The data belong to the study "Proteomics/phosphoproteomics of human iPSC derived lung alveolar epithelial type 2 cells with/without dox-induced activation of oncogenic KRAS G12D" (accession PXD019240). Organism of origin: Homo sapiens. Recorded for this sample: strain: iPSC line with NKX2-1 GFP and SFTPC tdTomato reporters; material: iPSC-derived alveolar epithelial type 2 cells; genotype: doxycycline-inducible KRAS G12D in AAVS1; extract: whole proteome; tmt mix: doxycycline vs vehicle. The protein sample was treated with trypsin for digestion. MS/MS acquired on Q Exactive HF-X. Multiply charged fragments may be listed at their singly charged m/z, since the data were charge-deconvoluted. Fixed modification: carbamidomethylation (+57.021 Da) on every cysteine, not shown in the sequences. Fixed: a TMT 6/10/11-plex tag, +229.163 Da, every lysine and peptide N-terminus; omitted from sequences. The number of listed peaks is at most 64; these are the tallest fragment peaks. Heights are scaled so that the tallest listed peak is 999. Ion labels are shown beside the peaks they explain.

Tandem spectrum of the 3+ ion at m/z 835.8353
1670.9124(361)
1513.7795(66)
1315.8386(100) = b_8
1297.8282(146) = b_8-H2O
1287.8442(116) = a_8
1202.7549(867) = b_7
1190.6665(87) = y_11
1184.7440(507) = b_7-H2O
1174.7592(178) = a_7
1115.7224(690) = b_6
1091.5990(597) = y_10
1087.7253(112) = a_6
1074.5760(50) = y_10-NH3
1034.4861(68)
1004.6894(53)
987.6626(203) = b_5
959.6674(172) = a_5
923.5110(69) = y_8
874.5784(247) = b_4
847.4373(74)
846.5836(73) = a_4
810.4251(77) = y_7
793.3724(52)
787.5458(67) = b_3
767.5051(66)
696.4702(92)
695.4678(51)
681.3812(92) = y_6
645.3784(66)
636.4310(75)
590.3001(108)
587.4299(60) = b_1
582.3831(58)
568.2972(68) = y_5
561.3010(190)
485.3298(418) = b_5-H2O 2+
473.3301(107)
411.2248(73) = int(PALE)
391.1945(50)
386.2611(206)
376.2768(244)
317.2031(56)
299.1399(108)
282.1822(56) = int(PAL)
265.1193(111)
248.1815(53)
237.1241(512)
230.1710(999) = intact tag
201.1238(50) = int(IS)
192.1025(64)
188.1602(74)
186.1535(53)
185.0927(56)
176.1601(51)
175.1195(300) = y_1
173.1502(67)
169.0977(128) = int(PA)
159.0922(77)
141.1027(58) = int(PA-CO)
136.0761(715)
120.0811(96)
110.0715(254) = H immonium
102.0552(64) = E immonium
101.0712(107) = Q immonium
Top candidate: KISSIQSIVPALEIANAHR
Estimated confidence: 99%
Mods: only the fixed ones | Elemental formula: C106[13C]8H195N29[15N]2O31 | Mass error: -0.1 ppm | Explained intensity: 63% | Cleavages seen: 13 of 18 | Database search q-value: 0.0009 | From protein: 60 kDa heat shock protein, mitochondrial (HSPD1, P10809) | Taxon: Homo sapiens | Measured neutral mass: 2504.484 Da | Order taken from the database: I2-S3, P10-A11, A15-H18